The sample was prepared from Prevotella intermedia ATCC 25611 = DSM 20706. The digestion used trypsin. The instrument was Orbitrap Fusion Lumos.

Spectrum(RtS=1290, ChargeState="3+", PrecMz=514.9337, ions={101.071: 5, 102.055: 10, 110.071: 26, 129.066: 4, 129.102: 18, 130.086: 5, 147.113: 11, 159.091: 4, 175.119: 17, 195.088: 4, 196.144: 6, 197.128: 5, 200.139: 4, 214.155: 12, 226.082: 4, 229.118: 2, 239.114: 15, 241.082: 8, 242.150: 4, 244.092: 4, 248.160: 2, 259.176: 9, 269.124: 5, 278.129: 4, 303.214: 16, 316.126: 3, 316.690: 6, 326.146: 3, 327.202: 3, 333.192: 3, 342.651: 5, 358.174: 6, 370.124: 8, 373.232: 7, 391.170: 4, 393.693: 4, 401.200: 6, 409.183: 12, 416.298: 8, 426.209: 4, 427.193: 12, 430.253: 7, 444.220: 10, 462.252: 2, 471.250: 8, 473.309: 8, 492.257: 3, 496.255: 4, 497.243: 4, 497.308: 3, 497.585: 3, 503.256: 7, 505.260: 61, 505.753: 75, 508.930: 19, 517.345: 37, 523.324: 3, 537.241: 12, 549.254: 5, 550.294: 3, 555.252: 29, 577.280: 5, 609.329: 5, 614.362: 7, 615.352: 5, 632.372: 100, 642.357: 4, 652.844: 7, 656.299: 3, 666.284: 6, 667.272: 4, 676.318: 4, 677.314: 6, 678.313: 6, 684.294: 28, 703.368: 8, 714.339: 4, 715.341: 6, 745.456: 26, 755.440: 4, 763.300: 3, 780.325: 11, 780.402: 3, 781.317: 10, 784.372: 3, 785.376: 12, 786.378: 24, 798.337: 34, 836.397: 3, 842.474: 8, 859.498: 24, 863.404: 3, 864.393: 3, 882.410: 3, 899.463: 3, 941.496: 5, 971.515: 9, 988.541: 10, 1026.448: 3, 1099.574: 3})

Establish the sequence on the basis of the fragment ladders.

The uncharged mass of the precursor at m/z 514.9337 (3+) is 1541.779 Da.

y-ion ladder, read starting at the C-terminus, from H2O plus a proton (19.018):
y1 175.119: +156.101 = R
y2 303.214: +128.095 = K
y3 416.298: +113.084 = L/I
y4 517.345: +101.047 = T
y5 632.372: +115.027 = D
y6 745.456: +113.084 = L/I
y7 859.498: +114.042 = N
y8 988.541: +129.043 = E
Remainder from the last y ion to MH+: 554.25 = an unassigned stretch

Starting from a proton (1.007), the b series reads from the N-terminus:
b2 239.114: +238.107 = a gap that may be H + T (this step gives no order)
b3 326.146: +87.032 = S
b4 427.193: +101.047 = T
b5 555.252: +128.059 = Q
b6 684.294: +129.042 = E
b7 798.337: +114.043 = N
b9 1026.448: +228.111 = a gap that may be D + L/I, or E + V, or M + P (this step gives no order)

These steps get as far as [238.107 Da]STQENLDTLKR, leaving the gaps open. L = Leu or Ile.

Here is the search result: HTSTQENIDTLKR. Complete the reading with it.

238.107 = HT (calculated 238.107)
Peptide mass: 1541.780 Da (calculated).

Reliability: very strong
Identified fragments:
632.372 → y5
517.345 → y4
798.337 → b7
555.252 → b5
684.294 → b6
745.456 → y6
110.071 → imm. H
859.498 → y7
508.930 → p-H2O(3+)
175.119 → y1
303.214 → y2
239.114 → b2
409.183 → b4-H2O
537.241 → b5-H2O
427.193 → b4
780.325 → b7-H2O
988.541 → y8
102.055 → imm. E
781.317 → b7-NH3
259.176 → y4(2+)
971.515 → y8-NH3
416.298 → y3
842.474 → y7-NH3
703.368 → y12(2+)
614.362 → y5-H2O
373.232 → y6(2+)
430.253 → y7(2+)
652.844 → y11(2+)
666.284 → b6-H2O
316.690 → y5(2+)
101.071 → imm. Q
609.329 → y10(2+)
269.124 → b5-H2O(2+)
342.651 → b6(2+)
226.082 → int EN-H2O
667.272 → b6-NH3
278.129 → b5(2+)
200.139 → y3-NH3(2+)
244.092 → int EN
550.294 → y9-NH3(2+)
326.146 → b3
656.299 → a6
1099.574 → y9-NH3
1026.448 → b9
229.118 → int ID